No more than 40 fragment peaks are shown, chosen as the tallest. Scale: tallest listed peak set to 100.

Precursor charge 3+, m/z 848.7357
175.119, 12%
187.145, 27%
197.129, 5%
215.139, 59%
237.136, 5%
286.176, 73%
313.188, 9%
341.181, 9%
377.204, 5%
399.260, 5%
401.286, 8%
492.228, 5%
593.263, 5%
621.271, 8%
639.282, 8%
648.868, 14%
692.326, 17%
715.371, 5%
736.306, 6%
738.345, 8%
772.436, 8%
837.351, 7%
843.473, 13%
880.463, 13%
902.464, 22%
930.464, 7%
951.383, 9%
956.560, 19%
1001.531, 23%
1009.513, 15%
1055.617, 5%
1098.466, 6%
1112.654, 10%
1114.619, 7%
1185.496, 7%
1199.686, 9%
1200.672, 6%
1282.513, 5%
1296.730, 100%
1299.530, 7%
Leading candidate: KYDADVPLVLMNSFNTDEDTEK (0.99)
Chemical formula: C110H170N26O41S
Monoisotopic mass: 2543.1737 Da
Bonds covered: 14 of 21
Ions assigned:
1001.531: b9
902.464: b8
692.326: b6
951.383: y8
621.271: y5
1114.619: b10
1185.496: y10
837.351: y7
1299.530: y11
1098.466: y9
736.306: y6
1282.513: y11-NH3
492.228: y4
593.263: b5
377.204: y3

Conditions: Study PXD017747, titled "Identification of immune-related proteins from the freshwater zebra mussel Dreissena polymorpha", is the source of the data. In terms of species, the sample is from Dreissena polymorpha. Protein digestion was performed with trypsin. Mass spectrometer used: Q Exactive HF.